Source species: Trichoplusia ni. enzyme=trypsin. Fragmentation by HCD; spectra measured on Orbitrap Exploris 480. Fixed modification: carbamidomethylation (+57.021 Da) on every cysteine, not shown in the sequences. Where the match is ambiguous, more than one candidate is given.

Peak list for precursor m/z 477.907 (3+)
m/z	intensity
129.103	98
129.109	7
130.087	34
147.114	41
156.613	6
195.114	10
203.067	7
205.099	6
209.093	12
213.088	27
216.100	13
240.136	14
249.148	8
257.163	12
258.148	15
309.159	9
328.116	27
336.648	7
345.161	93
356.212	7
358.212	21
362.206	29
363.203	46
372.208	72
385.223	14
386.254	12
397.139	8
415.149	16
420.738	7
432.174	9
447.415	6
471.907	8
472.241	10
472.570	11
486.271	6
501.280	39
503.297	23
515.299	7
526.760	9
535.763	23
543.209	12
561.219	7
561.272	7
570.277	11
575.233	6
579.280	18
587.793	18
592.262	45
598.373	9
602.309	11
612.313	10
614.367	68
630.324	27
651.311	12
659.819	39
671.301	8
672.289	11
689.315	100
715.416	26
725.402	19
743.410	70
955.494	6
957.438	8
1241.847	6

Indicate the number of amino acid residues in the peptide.
12 residues in total.

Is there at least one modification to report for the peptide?
No modifications to list.

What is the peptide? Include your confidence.
IDRTKEPDDSQK - 0.99

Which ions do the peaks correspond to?
m/z 147.114: y1
m/z 362.206: y3
m/z 592.262: y5
m/z 689.315: y6
m/z 345.161: y6 2+
m/z 602.309: y10 2+
m/z 659.819: y11 2+
m/z 385.223: b3
m/z 486.271: b4
m/z 614.367: b5
m/z 743.410: b6
m/z 372.208: b6 2+
m/z 420.738: b7 2+
m/z 955.494: b8
m/z 535.763: b9 2+
m/z 579.280: b10 2+
m/z 129.103: y1-H2O
m/z 130.087: y1-NH3
m/z 257.163: y2-H2O
m/z 258.148: y2-NH3
m/z 575.233: y5-NH3
m/z 671.301: y6-H2O
m/z 672.289: y6-NH3
m/z 336.648: y6-NH3 2+
m/z 651.311: y11-NH3 2+
m/z 725.402: b6-H2O
m/z 363.203: b6-H2O 2+
m/z 526.760: b9-H2O 2+
m/z 570.277: b10-H2O 2+
m/z 715.416: a6
m/z 471.907: parent-H2O 3+
m/z 472.241: parent-NH3 3+
m/z 203.067: internal DS
m/z 213.088: internal PD
m/z 216.100: internal SQ
m/z 328.116: internal PDD
m/z 386.254: internal RTK
m/z 415.149: internal PDDS
m/z 501.280: internal DRTK
m/z 515.299: internal RTKE
m/z 543.209: internal PDDSQ
m/z 472.570: parent-NH3 3+ isotope

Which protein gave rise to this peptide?
Small ribosomal subunit protein mS31 (LOC113501796, A0A7E5WDV3), residues 145 to 156.

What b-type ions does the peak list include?
b3, b4, b5, b6, b7, b8, b9 and b10.

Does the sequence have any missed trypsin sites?
2 missed: after R3 and K5.